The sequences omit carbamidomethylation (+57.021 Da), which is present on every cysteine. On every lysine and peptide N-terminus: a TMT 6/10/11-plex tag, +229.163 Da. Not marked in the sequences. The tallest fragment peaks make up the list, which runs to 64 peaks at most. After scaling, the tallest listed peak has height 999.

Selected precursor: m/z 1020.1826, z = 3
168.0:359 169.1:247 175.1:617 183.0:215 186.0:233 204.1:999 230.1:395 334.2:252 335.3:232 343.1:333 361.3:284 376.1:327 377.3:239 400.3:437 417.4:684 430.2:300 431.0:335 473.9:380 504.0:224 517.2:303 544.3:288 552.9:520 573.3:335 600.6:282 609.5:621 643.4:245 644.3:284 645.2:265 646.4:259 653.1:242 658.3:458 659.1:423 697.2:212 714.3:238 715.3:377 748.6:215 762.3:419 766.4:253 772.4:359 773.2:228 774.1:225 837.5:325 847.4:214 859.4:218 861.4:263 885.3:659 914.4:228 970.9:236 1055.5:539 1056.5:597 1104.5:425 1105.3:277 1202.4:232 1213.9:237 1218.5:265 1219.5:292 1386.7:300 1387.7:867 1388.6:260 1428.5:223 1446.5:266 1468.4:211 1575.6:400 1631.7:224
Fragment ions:
mz,ion
175.1,y1
573.3,y5
644.3,y6
772.4,y7
1055.5,y10
1218.5,y11
1386.7,y13
430.2,b2
517.2,b3
1202.4,b8
714.3,b5-H3PO4
861.4,b6-H3PO4
1104.5,b8-H3PO4
885.3,b13²⁺ or y8
773.2,y7 iso1
1105.3,b8-H3PO4 iso1
Sequences that fit:
  SLSQS(ph)FENLLDEPAYGLIQAGLLDR: almost certain
Mods: phosphorylation on S5
Calculated mass: 3057.5263 Da
Precursor error: -0.1 ppm
Bonds covered: 10 of 24
Protein match: TBC1 domain family member 15 (TBC1D15, Q8TC07)
Species: Homo sapiens
Order taken from the database: S1-L2, Q4-N8, L9-E12, P13-A14, G16-I18, G21-D24

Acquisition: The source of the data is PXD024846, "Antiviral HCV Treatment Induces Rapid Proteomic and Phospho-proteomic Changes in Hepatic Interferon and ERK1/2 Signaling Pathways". Source organism: Homo sapiens. Lysates reduced, alkylated, methanol/chloroform precipitated, LysC/trypsin digested, TMT10plex labelled, pooled; Fe-NTA phosphopeptide enrichment; nanoLC C18 Orbitrap, SPS-MS3 (HCD) and a second HCD-MS2 ion-trap analysis. The sample: material: liver biopsy; clinical group: chronic hepatitis C virus infection; treatment: before and after direct-acting antiviral therapy mixed in TMT plex. Measured on Orbitrap Fusion. Fragment m/z values are accurate only to about 0.5.